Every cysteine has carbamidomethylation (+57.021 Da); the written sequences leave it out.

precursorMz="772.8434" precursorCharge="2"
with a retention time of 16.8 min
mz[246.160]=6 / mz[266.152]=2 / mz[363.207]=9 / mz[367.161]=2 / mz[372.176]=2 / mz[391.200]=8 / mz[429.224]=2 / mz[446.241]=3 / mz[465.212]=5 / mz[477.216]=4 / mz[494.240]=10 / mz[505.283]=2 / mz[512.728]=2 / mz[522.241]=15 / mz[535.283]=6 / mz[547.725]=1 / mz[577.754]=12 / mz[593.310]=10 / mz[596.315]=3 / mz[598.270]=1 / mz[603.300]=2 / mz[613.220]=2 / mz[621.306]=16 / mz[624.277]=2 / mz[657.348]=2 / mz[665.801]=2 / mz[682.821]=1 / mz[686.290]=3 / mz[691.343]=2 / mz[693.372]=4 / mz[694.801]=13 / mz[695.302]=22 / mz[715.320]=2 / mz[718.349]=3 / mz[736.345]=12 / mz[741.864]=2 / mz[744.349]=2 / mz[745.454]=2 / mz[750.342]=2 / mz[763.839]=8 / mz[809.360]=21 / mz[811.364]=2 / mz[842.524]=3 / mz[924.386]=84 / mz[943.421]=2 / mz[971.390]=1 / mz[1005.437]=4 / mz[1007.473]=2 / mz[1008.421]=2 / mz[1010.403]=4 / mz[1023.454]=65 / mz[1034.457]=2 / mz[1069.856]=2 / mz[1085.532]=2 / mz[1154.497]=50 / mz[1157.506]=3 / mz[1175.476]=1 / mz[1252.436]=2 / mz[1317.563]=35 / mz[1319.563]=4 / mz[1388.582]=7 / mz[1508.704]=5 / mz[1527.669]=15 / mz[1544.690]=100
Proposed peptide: GVAYMVDNCSTTAR, probability 99%
Mods: only the fixed ones | Molecular formula: C62H101N19O23S2 | Mass error: -2.4 ppm | Bond coverage: 10 of 13 | Measured neutral mass: 1543.672 Da
Explained peaks: y2 = 246.160, y5 = 535.283, y6 = 695.302, y7 = 809.360, y8 = 924.386, y9 = 1023.454, y10 = 1154.497, y10^2 = 577.754, y11 = 1317.563, y12 = 1388.582, y12^2 = 694.801, y13^2 = 744.349, b4 = 391.200, b5 = 522.241, b6 = 621.306, b7 = 736.345, b9 = 1010.403, y9-18 = 1005.437, y12-17^2 = 686.290, b6-18 = 603.300, a4 = 363.207, a6 = 593.310, precursor-18^2 = 763.839, precursor = 1544.690

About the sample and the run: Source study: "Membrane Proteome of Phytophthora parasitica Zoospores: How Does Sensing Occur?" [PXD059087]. The sample comes from Phytophthora nicotianae. Experimental condition: material: zoospore cell body membrane fraction; time: zoospore stage; medium: V8 liquid medium, then 2% water agar for 7 days, zoospores released in water; extract: membrane-enriched (Mem-PER), SDS-PAGE gel band in-gel tryptic digest. Digestion of the proteins employed trypsin. Instrument used: timsTOF Pro.